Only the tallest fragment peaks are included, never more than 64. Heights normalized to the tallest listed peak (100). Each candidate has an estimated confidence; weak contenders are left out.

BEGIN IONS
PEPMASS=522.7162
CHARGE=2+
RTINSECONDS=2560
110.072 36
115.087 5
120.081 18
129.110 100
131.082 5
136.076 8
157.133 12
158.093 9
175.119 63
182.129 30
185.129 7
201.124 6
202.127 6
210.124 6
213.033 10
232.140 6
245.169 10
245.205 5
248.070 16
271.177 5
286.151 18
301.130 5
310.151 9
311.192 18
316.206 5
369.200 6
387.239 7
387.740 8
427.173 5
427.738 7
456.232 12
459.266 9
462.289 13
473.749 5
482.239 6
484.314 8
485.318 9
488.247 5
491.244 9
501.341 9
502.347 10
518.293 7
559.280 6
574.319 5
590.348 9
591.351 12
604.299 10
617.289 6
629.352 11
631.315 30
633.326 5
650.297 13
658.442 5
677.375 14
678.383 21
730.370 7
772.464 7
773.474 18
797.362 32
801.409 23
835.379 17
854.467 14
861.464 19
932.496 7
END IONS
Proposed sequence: SC[Carbamidomethyl]FQTMDR, 45%
Assignments: imm(F) = 120.081 | y1-NH3 = 158.093 | y1 = 175.119 | b2 = 248.070 | y5 = 650.297 | y6 = 797.362

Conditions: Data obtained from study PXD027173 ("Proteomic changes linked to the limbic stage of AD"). The sample originates from Homo sapiens. Sample conditions: material: brain tissue, entorhinal cortex; clinical group: Alzheimer's disease (Braak stage III-IV); extract: NAS-d3 chemical acetylation, unenriched peptides (global proteome and acetylome). The proteins had been digested by trypsin. Instrument: Q Exactive HF (fragmentation by HCD).